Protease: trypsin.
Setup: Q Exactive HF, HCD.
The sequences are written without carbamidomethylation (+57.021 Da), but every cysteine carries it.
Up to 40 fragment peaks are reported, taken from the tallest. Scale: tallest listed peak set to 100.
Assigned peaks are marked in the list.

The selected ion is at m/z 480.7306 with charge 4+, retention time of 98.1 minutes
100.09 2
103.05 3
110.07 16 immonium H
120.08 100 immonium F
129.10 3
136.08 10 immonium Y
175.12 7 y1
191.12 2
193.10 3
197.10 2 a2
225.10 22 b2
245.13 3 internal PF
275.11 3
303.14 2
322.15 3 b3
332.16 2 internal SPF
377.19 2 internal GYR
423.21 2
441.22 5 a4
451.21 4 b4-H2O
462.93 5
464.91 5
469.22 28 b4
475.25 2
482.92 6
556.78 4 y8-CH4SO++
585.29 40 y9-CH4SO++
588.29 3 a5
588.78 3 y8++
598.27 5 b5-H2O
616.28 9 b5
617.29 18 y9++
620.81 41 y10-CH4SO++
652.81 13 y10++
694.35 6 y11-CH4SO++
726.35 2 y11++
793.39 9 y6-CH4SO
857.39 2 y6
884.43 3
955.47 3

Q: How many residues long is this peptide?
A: 15 residues long.

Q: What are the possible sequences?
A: HSPFFAGYRPQFYM(ox)R 0.99